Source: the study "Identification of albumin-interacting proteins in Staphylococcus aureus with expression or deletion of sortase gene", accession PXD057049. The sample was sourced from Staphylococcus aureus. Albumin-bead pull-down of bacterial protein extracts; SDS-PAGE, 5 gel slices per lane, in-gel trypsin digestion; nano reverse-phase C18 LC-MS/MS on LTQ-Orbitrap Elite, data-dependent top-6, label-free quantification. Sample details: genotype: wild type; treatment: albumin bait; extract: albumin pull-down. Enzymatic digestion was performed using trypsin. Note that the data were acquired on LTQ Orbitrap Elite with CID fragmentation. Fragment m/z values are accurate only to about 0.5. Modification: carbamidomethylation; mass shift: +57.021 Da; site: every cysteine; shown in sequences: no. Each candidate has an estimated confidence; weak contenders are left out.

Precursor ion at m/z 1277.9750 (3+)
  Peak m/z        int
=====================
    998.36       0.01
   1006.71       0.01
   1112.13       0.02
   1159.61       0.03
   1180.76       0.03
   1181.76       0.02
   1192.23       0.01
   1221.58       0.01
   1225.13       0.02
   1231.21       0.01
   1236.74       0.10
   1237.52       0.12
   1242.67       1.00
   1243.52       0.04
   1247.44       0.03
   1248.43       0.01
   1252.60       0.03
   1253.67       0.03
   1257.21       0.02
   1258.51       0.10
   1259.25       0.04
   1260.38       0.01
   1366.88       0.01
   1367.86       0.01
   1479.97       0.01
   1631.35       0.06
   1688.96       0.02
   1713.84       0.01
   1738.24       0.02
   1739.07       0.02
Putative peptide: H(+15.99)LVDEPQNLIKQNCDQFEKLGEYGFQNALIVR
Posterior probability: 0.15
Lower-ranked matches: HLVDEP(+15.99)QNLIKQNCDQFEKLGEYGFQNALIVR 0.15
Explained peaks for the leading candidate: b27++ = 1631.35, y10 = 1180.76, y10 13C = 1181.76